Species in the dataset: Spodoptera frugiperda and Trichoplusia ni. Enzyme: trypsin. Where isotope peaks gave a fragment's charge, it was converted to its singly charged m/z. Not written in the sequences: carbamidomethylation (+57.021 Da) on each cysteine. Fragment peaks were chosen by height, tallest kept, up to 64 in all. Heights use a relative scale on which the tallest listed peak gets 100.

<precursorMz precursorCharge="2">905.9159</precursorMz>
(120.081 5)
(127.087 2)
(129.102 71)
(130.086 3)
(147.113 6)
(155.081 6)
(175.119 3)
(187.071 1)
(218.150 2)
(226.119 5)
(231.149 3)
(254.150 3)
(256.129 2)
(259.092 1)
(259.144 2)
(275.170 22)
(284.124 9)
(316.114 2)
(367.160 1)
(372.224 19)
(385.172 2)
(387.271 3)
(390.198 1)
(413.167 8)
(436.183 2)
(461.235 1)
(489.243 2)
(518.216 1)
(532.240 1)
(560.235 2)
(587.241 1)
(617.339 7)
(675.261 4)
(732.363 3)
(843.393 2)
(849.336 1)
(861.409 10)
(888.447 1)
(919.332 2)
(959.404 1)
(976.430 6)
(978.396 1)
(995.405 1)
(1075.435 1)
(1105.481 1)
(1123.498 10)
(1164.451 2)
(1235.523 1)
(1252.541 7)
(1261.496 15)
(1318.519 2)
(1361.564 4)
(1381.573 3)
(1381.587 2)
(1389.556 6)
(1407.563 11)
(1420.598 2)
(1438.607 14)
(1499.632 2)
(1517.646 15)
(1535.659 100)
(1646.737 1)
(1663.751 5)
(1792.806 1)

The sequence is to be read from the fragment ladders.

Charge 2+ and m/z 905.9159 put the neutral mass of the precursor at 1809.817 Da.

The y ions, taken from the C-terminus, build up from water plus a proton (19.018):
y1 147.113: +128.095 = K
y2 218.150: +71.037 = A
y3 275.170: +57.020 = G
y4 390.198: +115.028 = D
y5 461.235: +71.037 = A
y6 617.339: +156.104 = R
y7 732.363: +115.024 = D
y8 861.409: +129.046 = E
y9 976.430: +115.021 = D
y10 1123.498: +147.068 = F
y11 1252.541: +129.043 = E
y12 1381.587: +129.046 = E
y13 1438.607: +57.020 = G
y14 1535.659: +97.052 = P
y15 1663.751: +128.092 = K
How far from the last y ion to MH+? 147.07 = F

The assignment is FKPGEEFDEDRADGAK, and calculation gives its mass as 1809.817 Da.

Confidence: confident
Explained peaks: imm. F at 120.081; int PG-CO at 127.087; y1-H2O at 129.102; y1-NH3 at 130.086; y1 at 147.113; int PG at 155.081; int GE at 187.071; y2 at 218.150; int EE at 259.092; b2-NH3 at 259.144; y3 at 275.170; int PGE at 284.124; int GEE at 316.114; y4 at 390.198; int PGEE at 413.167; y5 at 461.235; int PGEEF at 560.235; y6 at 617.339; int PGEEFD at 675.261; y7 at 732.363; y8-H2O at 843.393; y8 at 861.409; y9-NH3 at 959.404; y9 at 976.430; y10-H2O at 1105.481; y10 at 1123.498; y11-NH3 at 1235.523; y11 at 1252.541; y12 at 1381.587; y13-H2O at 1420.598; y13 at 1438.607; y14-H2O at 1517.646; y14 at 1535.659; y15 at 1663.751